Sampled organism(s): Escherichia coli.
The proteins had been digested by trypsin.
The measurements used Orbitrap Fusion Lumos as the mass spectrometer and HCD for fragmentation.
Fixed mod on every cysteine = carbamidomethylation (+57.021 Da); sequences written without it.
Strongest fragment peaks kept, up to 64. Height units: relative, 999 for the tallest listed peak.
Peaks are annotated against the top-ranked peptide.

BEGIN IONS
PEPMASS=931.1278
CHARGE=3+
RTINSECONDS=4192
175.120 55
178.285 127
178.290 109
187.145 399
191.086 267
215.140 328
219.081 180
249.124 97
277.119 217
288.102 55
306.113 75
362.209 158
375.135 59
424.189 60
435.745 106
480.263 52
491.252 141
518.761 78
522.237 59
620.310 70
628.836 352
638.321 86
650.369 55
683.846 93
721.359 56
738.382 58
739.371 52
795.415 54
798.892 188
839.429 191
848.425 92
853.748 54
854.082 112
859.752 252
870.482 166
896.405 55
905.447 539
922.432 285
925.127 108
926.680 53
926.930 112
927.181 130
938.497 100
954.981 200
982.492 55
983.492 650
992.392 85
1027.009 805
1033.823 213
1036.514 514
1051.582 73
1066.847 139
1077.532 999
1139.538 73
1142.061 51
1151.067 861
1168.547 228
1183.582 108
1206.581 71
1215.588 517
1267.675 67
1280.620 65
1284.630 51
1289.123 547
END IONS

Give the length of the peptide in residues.
A total of 24 residues.

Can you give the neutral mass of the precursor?
2790.362 Da, i.e. (m/z − 1.00728) × 3.

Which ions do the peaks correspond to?
175.12 y(1); 522.24 y(4); 683.85 y(11) 2+; 798.89 y(13) 2+; 848.43 y(14) 2+; 905.45 y(15) 2+; 954.98 y(16) 2+; 983.49 y(17) 2+; 1027.01 y(18) 2+; 1077.53 y(19) 2+; 1151.07 y(20) 2+; 1215.59 y(21) 2+; 1289.12 y(22) 2+; 859.75 y(22) 3+; 215.14 b(2); 362.21 b(3); 491.25 b(4); 638.32 b(5); 739.37 b(6); 982.49 b(9); 1142.06 y(20)-H2O 2+; 1206.58 y(21)-H2O 2+; 1280.62 y(22)-NH3 2+; 620.31 b(5)-H2O; 721.36 b(6)-H2O; 187.15 a(2); 925.13 p-H2O 3+; 191.09 int(SM-CO); 219.08 int(SM); 249.12 int(FT); 277.12 int(FE); 424.19 int(FEF)

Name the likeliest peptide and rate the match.
* TLFEFTSGVNVTESPIIYRDESMR	almost certain